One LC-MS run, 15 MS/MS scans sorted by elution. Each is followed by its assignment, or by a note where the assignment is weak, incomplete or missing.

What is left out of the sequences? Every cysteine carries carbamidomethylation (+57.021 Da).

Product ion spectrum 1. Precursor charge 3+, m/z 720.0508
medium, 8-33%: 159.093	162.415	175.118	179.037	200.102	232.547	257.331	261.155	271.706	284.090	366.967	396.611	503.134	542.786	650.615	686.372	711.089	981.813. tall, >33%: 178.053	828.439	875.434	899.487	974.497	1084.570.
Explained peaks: 261.16 (y2) | 875.43 (y7) | 974.50 (y8) | 686.37 (b6) | 828.44 (b8) | 899.49 (b9) | 1084.57 (b11) | 542.79 (b11(2+)) | 200.10 (int(AQ)) | 159.09 (immonium W)
Suggested sequence: KLSVEEAAAQGVVGNEWKNK isolated at M+1 (prob. 90%)
Chemical formula: C94H153N27O31
Theoretical neutral mass: 2156.1226 Da
Cleavages seen: 7 of 19
Protein match: LOW QUALITY PROTEIN: epiplakin (eppk1, A0A1S3M1G1)
Protein's organism: Salmo salar
Order not fixed by the main ion series: K1-E6, Q10-G11, G14-K18, N19-K20

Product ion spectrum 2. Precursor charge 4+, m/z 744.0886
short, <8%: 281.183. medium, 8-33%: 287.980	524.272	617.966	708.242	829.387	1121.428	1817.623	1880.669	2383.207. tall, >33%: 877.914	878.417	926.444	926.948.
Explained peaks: 829.39 (y14(2+)) | 877.91 (y15(2+)) | 926.44 (y16(2+)) | 617.97 (y16(3+)) | 878.42 (y15(2+) M+1) | 926.95 (y16(2+) M+1)
Suggested sequence: CSCYHGGTVVPPGEVTRIYGVTCSCR isolated at M+1 (prob. 60%)

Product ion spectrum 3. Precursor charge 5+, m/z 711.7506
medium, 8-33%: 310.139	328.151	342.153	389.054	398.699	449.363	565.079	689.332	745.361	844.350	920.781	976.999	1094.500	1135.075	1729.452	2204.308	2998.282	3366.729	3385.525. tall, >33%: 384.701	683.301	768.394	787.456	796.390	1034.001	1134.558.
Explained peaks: 787.46 (y7) | 1034.00 (y18(2+)) | 683.30 (b6) | 342.15 (b6(2+)) | 796.39 (b7) | 398.70 (b7(2+)) | 768.39 (a7) | 310.14 (int(PTE-H2O)) | 328.15 (int(PTE))
Suggested sequence: HRATCGLPTEYSIDGYNAWRDSSKPSELLTK isolated at M+2 (prob. 55%)

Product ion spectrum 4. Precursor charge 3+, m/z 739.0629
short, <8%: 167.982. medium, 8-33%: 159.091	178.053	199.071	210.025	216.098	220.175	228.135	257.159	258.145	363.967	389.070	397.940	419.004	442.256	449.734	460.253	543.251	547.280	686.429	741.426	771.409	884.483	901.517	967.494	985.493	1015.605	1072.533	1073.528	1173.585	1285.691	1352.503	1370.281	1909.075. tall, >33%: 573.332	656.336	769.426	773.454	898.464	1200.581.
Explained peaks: 460.25 (y4) | 573.33 (y5) | 686.43 (y6) | 773.45 (y7) | 901.52 (y8) | 543.25 (b5) | 656.34 (b6) | 769.43 (b7) | 898.46 (b8) | 449.73 (b8(2+)) | 985.49 (b9) | 1072.53 (b10) | 1200.58 (b11) | 257.16 (y2-H2O) | 258.15 (y2-NH3) | 884.48 (y8-NH3) | 442.26 (y8-H2O(2+)) | 771.41 (y14-NH3(2+)) | 967.49 (b9-H2O) | 741.43 (a7) | 216.10 (int(SQ)) | 228.14 (int(LN)) | 1073.53 (b10 M+1)
Suggested sequence: AAERDLIESSQLQSLLNAQK isolated at M+1 (prob. 99%)
Chemical formula: C93H160N28O34
Theoretical neutral mass: 2213.1652 Da
Cleavages seen: 12 of 19
Protein match: Envoplakin (LOC106564908, A0A1S3L7U5)
Protein's organism: Salmo salar
Order not fixed by the main ion series: A1-D5, N17-K20

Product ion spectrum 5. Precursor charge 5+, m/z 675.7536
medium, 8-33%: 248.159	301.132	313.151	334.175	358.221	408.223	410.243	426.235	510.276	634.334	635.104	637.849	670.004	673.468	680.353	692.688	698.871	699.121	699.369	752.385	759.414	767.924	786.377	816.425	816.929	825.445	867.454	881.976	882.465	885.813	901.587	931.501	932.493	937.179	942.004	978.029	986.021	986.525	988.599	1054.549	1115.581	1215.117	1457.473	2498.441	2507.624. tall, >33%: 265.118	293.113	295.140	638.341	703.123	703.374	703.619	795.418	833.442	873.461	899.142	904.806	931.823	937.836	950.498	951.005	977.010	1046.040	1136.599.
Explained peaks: 358.22 (y5(2+)) | 767.92 (y12(2+)) | 825.45 (y13(2+)) | 881.98 (y14(2+)) | 950.50 (y15(2+)) | 986.02 (y16(2+)) | 1054.55 (y17(2+)) | 703.37 (y17(3+)) | 795.42 (y19(3+)) | 885.81 (y22(3+)) | 904.81 (y23(3+)) | 937.18 (y24(3+)) | 334.18 (b3) | 637.85 (y10-H2O(2+)) | 638.34 (y10-NH3(2+)) | 759.41 (y12-NH3(2+)) | 816.43 (y13-H2O(2+)) | 816.93 (y13-NH3(2+)) | 873.46 (y14-NH3(2+)) | 942.00 (y15-NH3(2+)) | 977.01 (y16-H2O(2+)) | 1046.04 (y17-NH3(2+)) | 313.15 (int(TPGG)) | 426.24 (int(PGGTI)) | 951.01 (y15(2+) M+1) | 986.53 (y16(2+) M+1)
Suggested sequence: GIYETPGGTILYHAHLDIETFTLDREVRR isolated at M+2 (prob. 90%)
Chemical formula: C151H234N42O46
Theoretical neutral mass: 3371.7262 Da
Cleavages seen: 12 of 28
Protein match: Argininosuccinate synthase (ASSY, B5XAP9)
Protein's organism: Salmo salar
Order not fixed by the main ion series: G1-Y3, E4-T5, G8-I10, L11-Y12, I18-D24, R25-R29

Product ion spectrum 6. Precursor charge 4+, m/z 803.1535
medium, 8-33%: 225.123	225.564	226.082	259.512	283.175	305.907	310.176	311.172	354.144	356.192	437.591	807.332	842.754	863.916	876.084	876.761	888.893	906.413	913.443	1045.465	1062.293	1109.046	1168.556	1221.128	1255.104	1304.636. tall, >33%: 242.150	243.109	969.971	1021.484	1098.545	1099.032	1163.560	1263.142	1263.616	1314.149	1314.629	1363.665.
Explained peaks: 310.18 (y2) | 1168.56 (y9) | 863.92 (y14(2+)) | 913.44 (y15(2+)) | 969.97 (y16(2+)) | 1099.03 (y18(2+)) | 1163.56 (y19(2+)) | 1263.62 (y21(2+)) | 842.75 (y21(3+)) | 1314.15 (y22(2+)) | 1363.67 (y23(2+)) | 242.15 (b2) | 356.19 (b3) | 1255.10 (y21-NH3(2+)) | 225.12 (b2-NH3) | 243.11 (int(QN))
Suggested sequence: LQNQVTSLEEQ[Deamidated]LVSLRSDMERQGQEYK (prob. 60%) or LQNQVTSLEEQLVSLRSDMERQGQEYK isolated at M+1 (prob. 25%)
Deamidation and a 13C precursor both add about 1 Da.

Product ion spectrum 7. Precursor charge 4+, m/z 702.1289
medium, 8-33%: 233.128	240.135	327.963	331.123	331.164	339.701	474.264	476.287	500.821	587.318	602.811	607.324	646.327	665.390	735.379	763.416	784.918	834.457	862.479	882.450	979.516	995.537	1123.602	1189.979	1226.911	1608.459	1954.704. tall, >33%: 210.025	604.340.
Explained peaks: 476.29 (y4) | 604.34 (y5) | 735.38 (y6) | 882.45 (y7) | 995.54 (y8) | 1123.60 (y9) | 784.92 (y13(2+)) | 240.14 (b4(2+)) | 607.32 (b5) | 763.42 (b7) | 862.48 (b8) | 587.32 (y5-NH3)
Suggested sequence: LLHDQVGVVQFGPYKQLFMQTLSR isolated at M+1 (prob. 90%)
Chemical formula: C129H202N34O34S
Theoretical neutral mass: 2803.4843 Da
Cleavages seen: 11 of 23
Order not fixed by the main ion series: L1-D4, V6-G7, V9-F11, G12-K15, T21-R24

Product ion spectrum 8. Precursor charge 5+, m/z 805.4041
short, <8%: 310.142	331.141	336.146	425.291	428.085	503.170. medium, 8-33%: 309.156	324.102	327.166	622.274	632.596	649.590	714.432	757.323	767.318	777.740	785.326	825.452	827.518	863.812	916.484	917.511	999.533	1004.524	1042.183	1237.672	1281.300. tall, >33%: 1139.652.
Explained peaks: 714.43 (y6) | 827.52 (y7) | 1139.65 (y10) | 1237.67 (y21(2+)) | 825.45 (y21(3+)) | 916.48 (y23(3+)) | 1004.52 (y25(3+)) | 785.33 (b7) | 767.32 (b7-H2O) | 309.16 (int(PQT-H2O)) | 324.10 (int(YC)) | 327.17 (int(PQT)) | 331.14 (int(CGL))
Suggested sequence: FGSYCGLPQTYCISGINQWRDHLKPSQILQNLAR isolated at M+2 (prob. 55%)

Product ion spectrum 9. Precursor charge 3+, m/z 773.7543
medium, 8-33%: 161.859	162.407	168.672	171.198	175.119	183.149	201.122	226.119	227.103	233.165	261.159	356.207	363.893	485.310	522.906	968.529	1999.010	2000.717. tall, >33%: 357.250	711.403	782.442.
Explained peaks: 357.25 (y3) | 485.31 (y5) | 711.40 (y7) | 356.21 (y7(2+)) | 782.44 (y8) | 968.53 (y9) | 226.12 (int(GAP)) | 227.10 (int(PE)) | 233.17 (int(FI-CO)) | 261.16 (int(FI))
Suggested sequence: ETKKEDLVFIFWAPEGAPLK isolated at M+1 (prob. 90%)
Chemical formula: C111H168N24O30
Theoretical neutral mass: 2317.2358 Da
Cleavages seen: 5 of 19
Protein match: Cofilin-2 (COF2, B5X8Y0)
Protein's organism: Salmo salar
Order not fixed by the main ion series: E1-F11, P14-E15, G16-A17, P18-K20

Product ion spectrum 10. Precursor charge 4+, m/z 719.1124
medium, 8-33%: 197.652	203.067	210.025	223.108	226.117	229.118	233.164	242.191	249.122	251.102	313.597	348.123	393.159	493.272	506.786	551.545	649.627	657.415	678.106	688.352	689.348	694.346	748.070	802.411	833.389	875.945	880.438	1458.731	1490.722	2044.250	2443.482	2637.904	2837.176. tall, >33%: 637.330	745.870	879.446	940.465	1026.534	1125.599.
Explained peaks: 637.33 (y5) | 1026.53 (y8) | 1125.60 (y9) | 688.35 (y11(2+)) | 1490.72 (y12) | 745.87 (y12(2+)) | 802.41 (y13(2+)) | 875.95 (y14(2+)) | 940.47 (y15(2+)) | 251.10 (b2) | 694.35 (b6) | 223.11 (a2) | 203.07 (int(DS)) | 229.12 (int(DL))
Suggested sequence: YSSKDLQGIEFIDSYVFNKAEYVR isolated at M+2 (prob. 90%)
Chemical formula: C132H195N31O41
Theoretical neutral mass: 2870.4127 Da
Cleavages seen: 10 of 23
Order not fixed by the main ion series: Y1-S2, S3-L6, Q7-I9, S14-Y15, F17-K19, A20-R24

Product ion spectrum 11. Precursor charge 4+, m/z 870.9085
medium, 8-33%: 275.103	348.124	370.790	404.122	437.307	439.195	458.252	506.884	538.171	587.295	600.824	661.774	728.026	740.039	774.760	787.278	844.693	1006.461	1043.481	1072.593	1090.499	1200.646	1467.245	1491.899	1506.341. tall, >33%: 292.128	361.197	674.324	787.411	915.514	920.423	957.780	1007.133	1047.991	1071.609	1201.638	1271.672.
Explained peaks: 361.20 (y2) | 587.30 (y4) | 674.32 (y5) | 787.41 (y6) | 915.51 (y7) | 458.25 (y7(2+)) | 1071.61 (y9) | 1200.65 (y10) | 600.82 (y10(2+)) | 1271.67 (y11) | 1047.99 (y18(2+)) | 957.78 (y24(3+)) | 292.13 (int(YQ)) | 439.20 (int(YQF))
Suggested sequence: GIYQFLCEN[Deamidated]MKSYNDACLAEGVKISPEWR isolated at M+1 (prob. 55%) or GIYQFLCENMKSYNDACLAEGVKISPEWR isolated at M+2 (prob. 15%) or GIYQ[Deamidated]FLCENMKSYNDACLAEGVKISPEWR isolated at M+1 (prob. 15%) or GIYQFLCENMKSYN[Deamidated]DACLAEGVKISPEWR isolated at M+1 (prob. 5%)
Deamidation and a 13C precursor both add about 1 Da.

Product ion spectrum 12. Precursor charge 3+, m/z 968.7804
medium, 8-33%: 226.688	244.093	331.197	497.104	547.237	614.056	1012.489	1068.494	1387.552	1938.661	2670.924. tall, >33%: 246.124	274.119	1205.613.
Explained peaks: 331.20 (y3) | 1205.61 (y10) | 274.12 (b2) | 246.12 (a2) | 244.09 (int(QD))
Suggested sequence: SWYNSLQDQMESEVNDFQLEKSPK isolated at M+2 (prob. 60%)

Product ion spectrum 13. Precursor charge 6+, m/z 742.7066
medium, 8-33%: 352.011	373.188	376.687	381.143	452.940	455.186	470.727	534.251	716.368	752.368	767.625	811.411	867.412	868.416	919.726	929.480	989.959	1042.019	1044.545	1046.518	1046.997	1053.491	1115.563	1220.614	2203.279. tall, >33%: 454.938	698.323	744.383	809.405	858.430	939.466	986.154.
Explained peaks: 534.25 (y4) | 744.38 (y6) | 858.43 (y7) | 1115.56 (y9) | 716.37 (y12(2+)) | 809.41 (y13(2+)) | 1220.61 (y20(2+)) | 698.32 (b6) | 811.41 (b7) | 939.47 (b8) | 1053.49 (b9) | 1046.52 (b19-NH3(2+))
Suggested sequence: SRPQNDLQNVTLQPGDFVVHIINMDWGMKEKNPINNMR isolated at M+2 (prob. 80%) or SRPQNDLQNVTLQPGDFVVHIIN[Deamidated]MDWGMKEKNPINNMR isolated at M+1 (prob. 5%)
Deamidation and a 13C precursor both add about 1 Da.
Protein match: Deoxynucleoside triphosphate triphosphohydrolase SAMHD1 (LOC106591291, A0ABM3EGV4)
Protein's organism: Salmo salar

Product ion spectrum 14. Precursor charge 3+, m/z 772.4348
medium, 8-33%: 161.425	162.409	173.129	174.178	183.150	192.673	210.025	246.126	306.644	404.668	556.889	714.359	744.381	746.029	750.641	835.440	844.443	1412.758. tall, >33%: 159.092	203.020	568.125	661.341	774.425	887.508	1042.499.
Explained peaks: 774.43 (y7) | 887.51 (y8) | 159.09 (b3(2+))
Suggested sequence: SKTVGDILIGVLDDLGEAELKK isolated at M+2 (prob. 40%)

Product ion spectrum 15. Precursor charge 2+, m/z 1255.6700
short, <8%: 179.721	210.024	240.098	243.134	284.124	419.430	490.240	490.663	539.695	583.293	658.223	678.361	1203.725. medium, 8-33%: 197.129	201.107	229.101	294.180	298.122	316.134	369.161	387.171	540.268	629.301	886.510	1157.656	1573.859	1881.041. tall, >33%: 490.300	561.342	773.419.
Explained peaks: 294.18 (y2) | 490.30 (y4) | 561.34 (y5) | 773.42 (y7) | 886.51 (y8) | 1157.66 (y11) | 1881.04 (y18) | 243.13 (b2) | 629.30 (b6) | 197.13 (int(PV)) | 201.11 (int(PM-CO)) | 229.10 (int(PM)) | 284.12 (int(PDA)) | 298.12 (int(PMS-H2O)) | 316.13 (int(PMS)) | 387.17 (int(PMSA)) | 540.27 (int(PVLDD)) | 583.29 (int(PMSAPV))
Suggested sequence: LEPMSAPVLDDLAGTLLPDAPVFK isolated at M+1 (prob. 90%)
Chemical formula: C115H185N25O35S
Theoretical neutral mass: 2508.3186 Da
Cleavages seen: 8 of 23
Order not fixed by the main ion series: L1-E2, P3-A6, P7-A13, G14-L16, P18-D19, P21-V22, F23-K24

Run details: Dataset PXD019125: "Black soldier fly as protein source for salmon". Source species: Salmo salar. Experimental condition: material: skin mucus; time: 7 weeks of feeding. Proteins were subjected to digestion with trypsin. The instrument was Q Exactive, and the fragmentation method was HCD.